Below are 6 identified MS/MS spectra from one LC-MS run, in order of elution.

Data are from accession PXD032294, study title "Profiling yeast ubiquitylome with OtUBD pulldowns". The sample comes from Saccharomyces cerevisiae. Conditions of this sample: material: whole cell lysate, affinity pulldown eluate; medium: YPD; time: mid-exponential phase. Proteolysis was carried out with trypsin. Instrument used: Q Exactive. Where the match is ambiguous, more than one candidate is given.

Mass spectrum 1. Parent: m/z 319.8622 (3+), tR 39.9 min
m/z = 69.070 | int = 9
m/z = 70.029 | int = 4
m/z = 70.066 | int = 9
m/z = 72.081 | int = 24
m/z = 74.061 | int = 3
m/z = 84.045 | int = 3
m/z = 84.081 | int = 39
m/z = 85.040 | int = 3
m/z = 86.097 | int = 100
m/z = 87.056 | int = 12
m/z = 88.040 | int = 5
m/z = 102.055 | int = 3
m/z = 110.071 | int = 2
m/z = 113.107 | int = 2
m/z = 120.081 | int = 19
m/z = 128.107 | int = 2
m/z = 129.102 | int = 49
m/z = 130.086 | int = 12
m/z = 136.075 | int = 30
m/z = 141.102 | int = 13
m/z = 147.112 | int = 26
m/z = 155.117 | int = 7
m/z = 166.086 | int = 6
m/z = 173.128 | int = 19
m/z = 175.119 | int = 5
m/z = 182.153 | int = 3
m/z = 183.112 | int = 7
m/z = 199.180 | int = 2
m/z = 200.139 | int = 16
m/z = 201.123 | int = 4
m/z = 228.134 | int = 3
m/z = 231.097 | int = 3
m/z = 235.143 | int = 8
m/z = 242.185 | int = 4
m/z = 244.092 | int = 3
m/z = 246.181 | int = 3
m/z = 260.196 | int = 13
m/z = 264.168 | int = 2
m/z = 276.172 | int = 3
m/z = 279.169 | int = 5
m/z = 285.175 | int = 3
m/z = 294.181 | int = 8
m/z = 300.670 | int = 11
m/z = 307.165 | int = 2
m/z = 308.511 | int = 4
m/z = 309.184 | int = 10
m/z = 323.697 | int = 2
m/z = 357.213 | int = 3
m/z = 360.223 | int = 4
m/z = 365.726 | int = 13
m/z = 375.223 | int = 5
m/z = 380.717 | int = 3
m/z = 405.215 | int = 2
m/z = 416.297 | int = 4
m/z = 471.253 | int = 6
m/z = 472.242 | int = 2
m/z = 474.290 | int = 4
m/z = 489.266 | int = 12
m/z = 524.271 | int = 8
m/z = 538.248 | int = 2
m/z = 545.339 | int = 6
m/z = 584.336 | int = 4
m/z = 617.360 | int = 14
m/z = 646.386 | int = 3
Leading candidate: NIIKENVK
ID confidence: 99%
Monoisotopic mass: 956.5655 Da
Precursor mass error: -0.7 ppm
Neutral mass: 956.565 Da
Annotation: 72.081: V immonium; 74.061: y1^2; 84.045: E-H2O immonium; 84.081: K-NH3 immonium; 86.097: L/I immonium; 87.056: a1; 102.055: E immonium; 129.102: y1-H2O; 130.086: y1-NH3; 147.112: y1; 200.139: a2; 228.134: b2; 242.185: int(IK); 244.092: int(EN); 246.181: y2; 300.670: y5-NH3^2; 309.184: y5^2; 357.213: y6-NH3^2; 360.223: y3; 365.726: y6^2; 471.253: y4-H2O; 472.242: y4-NH3; 489.266: y4; 617.360: y5

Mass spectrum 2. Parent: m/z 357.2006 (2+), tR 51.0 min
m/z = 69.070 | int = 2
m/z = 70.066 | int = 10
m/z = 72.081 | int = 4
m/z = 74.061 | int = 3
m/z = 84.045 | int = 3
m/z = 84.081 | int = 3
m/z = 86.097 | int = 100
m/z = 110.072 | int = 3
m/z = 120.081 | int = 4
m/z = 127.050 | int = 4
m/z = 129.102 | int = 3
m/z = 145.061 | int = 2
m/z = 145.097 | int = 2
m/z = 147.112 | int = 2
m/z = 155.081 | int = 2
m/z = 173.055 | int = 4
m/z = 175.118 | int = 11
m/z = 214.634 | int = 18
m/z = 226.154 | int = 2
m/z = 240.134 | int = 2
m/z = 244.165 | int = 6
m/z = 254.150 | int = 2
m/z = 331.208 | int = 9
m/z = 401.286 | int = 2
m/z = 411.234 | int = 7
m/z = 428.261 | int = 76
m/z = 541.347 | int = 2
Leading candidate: GDIPGVR
ID confidence: 98%
Monoisotopic mass: 712.3868 Da
Precursor mass error: -0.2 ppm
Neutral mass: 712.387 Da
Annotation: 70.066: P immonium; 72.081: V immonium; 86.097: L/I immonium; 145.061: a2; 155.081: int(PG); 173.055: b2; 175.118: y1; 214.634: y4^2; 254.150: int(PGV); 331.208: y3; 411.234: y4-NH3; 428.261: y4; 541.347: y5

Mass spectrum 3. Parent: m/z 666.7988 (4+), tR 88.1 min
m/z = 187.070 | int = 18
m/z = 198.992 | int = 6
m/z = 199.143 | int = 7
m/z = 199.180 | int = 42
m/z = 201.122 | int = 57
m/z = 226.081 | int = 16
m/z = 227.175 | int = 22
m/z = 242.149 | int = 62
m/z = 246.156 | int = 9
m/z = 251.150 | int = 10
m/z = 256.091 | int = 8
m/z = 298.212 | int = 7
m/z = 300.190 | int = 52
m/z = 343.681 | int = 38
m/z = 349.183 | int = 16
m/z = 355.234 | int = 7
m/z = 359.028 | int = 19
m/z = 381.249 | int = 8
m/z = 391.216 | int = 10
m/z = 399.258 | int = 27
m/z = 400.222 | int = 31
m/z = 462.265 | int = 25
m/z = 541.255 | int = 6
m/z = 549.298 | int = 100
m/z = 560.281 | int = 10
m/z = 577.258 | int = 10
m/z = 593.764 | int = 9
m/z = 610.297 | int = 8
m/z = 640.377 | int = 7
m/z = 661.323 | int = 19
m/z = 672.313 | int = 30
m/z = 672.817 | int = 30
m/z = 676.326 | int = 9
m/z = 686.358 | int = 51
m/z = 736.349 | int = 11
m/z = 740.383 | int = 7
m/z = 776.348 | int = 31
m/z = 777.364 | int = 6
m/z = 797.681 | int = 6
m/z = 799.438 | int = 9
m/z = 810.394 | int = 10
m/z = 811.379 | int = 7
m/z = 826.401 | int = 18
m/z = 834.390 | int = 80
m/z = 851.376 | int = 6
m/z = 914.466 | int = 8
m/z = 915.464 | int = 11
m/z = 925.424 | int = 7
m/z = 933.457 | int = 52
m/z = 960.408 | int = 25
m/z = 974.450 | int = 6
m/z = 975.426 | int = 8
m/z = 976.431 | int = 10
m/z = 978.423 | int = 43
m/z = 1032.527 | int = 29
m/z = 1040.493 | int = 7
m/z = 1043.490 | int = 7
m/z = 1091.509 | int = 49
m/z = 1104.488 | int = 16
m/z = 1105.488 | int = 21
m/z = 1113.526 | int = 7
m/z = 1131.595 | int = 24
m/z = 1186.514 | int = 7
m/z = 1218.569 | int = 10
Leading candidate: TATGENQNDDFKDANEDLHSLSSR
ID confidence: 90%
Monoisotopic mass: 2663.1695 Da
Precursor mass error: -1.3 ppm
Neutral mass: 2663.166 Da
Annotation: 343.681: y6^2; 349.183: y3; 391.216: y7-H2O^2; 400.222: y7^2; 462.265: y4; 549.298: y5; 672.313: y12^2; 672.817: y12^2 iso1; 686.358: y6; 736.349: y13^2; 797.681: y21^3; 799.438: y7; 914.466: y8

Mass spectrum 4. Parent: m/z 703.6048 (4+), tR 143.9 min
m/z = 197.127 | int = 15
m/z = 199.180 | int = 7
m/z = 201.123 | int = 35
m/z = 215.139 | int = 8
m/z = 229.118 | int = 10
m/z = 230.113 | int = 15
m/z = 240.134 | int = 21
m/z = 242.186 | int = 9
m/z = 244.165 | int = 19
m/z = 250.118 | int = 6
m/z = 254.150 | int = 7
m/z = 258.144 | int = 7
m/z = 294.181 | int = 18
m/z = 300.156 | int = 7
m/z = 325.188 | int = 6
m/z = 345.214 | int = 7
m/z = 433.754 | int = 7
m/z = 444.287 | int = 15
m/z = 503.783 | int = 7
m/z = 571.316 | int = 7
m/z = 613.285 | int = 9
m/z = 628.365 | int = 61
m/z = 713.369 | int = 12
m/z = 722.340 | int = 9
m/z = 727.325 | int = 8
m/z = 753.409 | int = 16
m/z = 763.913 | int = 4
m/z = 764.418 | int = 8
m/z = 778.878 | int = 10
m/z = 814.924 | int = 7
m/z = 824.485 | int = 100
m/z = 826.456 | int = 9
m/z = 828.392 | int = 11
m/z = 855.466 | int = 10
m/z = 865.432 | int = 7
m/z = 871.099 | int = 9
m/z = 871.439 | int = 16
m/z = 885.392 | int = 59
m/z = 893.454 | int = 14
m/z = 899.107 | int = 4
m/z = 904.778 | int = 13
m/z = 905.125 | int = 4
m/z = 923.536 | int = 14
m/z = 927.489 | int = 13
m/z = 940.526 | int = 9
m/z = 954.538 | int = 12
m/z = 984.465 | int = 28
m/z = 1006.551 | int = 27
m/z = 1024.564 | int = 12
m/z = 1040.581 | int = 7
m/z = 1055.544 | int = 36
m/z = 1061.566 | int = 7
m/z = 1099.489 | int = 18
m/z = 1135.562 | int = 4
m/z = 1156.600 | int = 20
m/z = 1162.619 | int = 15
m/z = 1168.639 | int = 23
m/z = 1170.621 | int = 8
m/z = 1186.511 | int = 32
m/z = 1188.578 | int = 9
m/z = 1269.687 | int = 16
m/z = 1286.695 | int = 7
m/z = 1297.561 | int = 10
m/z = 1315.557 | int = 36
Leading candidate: VTGATIVNRVEDLKESDVGTNC[Methylthio]GLFK
ID confidence: 99%
Monoisotopic mass: 2810.3943 Da
Precursor mass error: -1.5 ppm
Neutral mass: 2810.390 Da
Annotation: 201.123: b2; 230.113: int(TGA); 240.134: b3-H2O; 258.144: b3; 294.181: y2; 613.285: y5; 722.340: y13^2; 727.325: y6; 778.878: y14^2; 871.099: y24^3; 871.439: y24^3 iso1; 885.392: y8; 904.778: y25^3; 984.465: y9; 1099.489: y10; 1186.511: y11; 1297.561: y12-H2O; 1315.557: y12
Apparently also in the isolation window: DAKPIEVLGTYVPVPSPVTK, 3+, precursor 704.06. Ions: 628.365: y6; 753.409: b7; 824.485: y8; 1024.564: b10; 1286.695: b12

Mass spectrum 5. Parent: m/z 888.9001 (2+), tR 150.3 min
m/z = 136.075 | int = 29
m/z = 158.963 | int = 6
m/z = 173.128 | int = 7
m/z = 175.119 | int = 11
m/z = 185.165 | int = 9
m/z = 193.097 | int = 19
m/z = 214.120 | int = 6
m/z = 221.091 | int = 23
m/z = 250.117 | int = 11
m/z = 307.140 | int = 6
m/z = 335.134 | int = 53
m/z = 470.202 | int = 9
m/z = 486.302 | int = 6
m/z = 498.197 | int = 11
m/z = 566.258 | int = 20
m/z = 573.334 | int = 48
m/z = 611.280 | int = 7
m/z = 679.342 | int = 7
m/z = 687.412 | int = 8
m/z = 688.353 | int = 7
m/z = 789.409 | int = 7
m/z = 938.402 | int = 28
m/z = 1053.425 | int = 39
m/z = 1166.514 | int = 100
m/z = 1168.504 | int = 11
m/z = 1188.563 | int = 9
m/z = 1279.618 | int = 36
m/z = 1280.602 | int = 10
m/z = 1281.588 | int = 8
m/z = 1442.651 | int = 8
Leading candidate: GYNYILDC[Methylthio]TDSPLTR
ID confidence: 99%
Monoisotopic mass: 1775.7859 Da
Precursor mass error: -0.1 ppm
Neutral mass: 1775.786 Da
Annotation: 136.075: Y immonium; 175.119: y1; 193.097: a2; 221.091: b2; 307.140: a3; 335.134: b3; 470.202: a4; 486.302: y4; 498.197: b4; 573.334: y5; 611.280: b5; 688.353: y6; 789.409: y7; 938.402: y8; 1053.425: y9; 1166.514: y10; 1442.651: y12

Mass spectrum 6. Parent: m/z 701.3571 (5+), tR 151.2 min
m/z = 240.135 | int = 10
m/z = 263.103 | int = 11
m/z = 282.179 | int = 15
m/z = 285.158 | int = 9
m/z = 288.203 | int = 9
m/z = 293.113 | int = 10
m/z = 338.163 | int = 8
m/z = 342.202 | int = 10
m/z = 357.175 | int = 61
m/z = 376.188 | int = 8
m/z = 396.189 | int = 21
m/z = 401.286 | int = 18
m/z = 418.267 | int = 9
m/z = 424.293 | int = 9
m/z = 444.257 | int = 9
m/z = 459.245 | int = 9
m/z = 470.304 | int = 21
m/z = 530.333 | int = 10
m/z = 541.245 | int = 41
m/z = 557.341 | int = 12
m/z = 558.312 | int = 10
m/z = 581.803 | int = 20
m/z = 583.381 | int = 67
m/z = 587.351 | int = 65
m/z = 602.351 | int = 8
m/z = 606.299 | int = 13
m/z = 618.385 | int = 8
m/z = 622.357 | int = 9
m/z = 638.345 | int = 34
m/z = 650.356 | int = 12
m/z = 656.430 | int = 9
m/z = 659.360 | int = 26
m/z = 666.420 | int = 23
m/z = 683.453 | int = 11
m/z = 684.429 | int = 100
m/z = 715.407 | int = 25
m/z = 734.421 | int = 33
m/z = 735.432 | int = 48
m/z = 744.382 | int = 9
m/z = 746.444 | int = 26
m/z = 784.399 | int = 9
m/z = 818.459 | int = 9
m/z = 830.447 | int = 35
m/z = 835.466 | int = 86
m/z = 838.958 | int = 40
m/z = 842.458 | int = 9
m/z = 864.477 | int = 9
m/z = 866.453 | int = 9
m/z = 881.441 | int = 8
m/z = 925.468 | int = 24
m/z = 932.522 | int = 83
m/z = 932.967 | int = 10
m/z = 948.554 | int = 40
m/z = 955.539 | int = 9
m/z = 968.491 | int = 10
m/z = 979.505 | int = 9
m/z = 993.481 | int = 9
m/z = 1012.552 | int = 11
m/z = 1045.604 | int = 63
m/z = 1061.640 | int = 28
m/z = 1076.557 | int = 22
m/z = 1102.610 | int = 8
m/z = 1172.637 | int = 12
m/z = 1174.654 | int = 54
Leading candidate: HAFANPDKPALIYEADDESDNKIITFGELLR
ID confidence: 90%
Monoisotopic mass: 3501.7416 Da
Precursor mass error: +2.1 ppm
Neutral mass: 3501.749 Da
Annotation: 282.179: int(PAL); 288.203: y2; 338.163: b3-H2O; 401.286: y3; 530.333: y4; 541.245: b5; 581.803: b11^2; 587.351: y5; 622.357: int(PDKPAL); 638.345: b12^2; 734.421: y6; 784.399: b14^2; 835.466: y7; 866.453: y15-H2O^2; 932.967: y16^2; 948.554: y8; 968.491: y17^2; 1061.640: y9